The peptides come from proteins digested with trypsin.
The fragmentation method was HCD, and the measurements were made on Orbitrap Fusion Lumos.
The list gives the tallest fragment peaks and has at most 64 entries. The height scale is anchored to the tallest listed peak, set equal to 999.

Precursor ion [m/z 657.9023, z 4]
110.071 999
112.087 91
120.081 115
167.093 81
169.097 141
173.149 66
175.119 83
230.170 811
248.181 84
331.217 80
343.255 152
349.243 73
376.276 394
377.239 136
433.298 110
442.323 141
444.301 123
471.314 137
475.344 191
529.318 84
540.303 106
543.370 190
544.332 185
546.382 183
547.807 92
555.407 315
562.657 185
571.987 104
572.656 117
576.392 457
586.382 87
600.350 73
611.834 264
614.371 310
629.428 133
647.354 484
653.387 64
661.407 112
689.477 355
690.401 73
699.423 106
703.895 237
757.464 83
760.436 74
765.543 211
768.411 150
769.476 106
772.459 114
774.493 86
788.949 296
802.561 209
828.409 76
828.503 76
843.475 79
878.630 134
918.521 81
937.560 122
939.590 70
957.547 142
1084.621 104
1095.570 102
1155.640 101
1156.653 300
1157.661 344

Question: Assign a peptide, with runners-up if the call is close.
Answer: (tmt)-LLEATAEHQALLGHLLLTVK(tmt), probability 0.99

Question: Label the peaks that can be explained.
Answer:
| m/z | ion |
|---|---|
| 110.071 | imm. H |
| 230.170 | intact tag |
| 343.255 | b1 |
| 376.276 | y1 |
| 475.344 | y2 |
| 547.807 | b8++ |
| 571.987 | b14+++ |
| 576.392 | y3 |
| 611.834 | b9++ |
| 647.354 | b10++ |
| 689.477 | y4 |
| 703.895 | b11++ |
| 757.464 | b5 |
| 760.436 | b12++ |
| 788.949 | b13++ |
| 802.561 | y5 |
| 828.503 | b6 |
| 957.547 | b7 |